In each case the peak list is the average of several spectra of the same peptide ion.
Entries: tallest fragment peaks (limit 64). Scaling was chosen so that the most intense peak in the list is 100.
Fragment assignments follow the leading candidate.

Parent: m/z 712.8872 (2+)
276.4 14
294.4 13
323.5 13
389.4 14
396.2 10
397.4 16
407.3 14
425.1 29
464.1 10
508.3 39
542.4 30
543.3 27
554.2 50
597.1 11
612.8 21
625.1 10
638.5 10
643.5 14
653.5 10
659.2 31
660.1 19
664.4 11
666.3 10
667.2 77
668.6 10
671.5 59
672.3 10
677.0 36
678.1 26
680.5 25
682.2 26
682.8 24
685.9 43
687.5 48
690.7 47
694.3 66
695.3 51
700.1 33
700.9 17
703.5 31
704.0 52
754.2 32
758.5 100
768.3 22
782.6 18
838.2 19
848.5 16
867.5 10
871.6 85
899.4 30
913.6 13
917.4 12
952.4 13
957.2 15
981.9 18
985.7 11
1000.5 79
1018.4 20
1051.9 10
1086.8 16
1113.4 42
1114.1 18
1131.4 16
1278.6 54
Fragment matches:
m/z 407.3: y3
m/z 508.3: y4
m/z 671.5: y5
m/z 758.5: y6
m/z 871.6: y7
m/z 1000.5: y8
m/z 1113.4: y9
m/z 425.1: b4
m/z 554.2: b5
m/z 667.2: b6
m/z 754.2: b7
m/z 917.4: b8
m/z 1018.4: b9
m/z 1131.4: b10
m/z 1278.6: b11
m/z 899.4: b8-18
m/z 704.0: parent-18^2
Peptide: Q[-17.0265]SLIELSYTLFK - very strong, 99%
Mods: cyclisation to pyroglutamate on Q1
Formula: C68H105N13O20
Intensity explained: 45%
Cleavages seen: 9 of 11
From protein: Probable nucleoporin C890.06 (SPAC890.06, Q9URX8)

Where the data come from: The sample originates from Schizosaccharomyces pombe. Fragmentation type: CID. Low-resolution MS/MS; allow 0.5 m/z on fragment masses.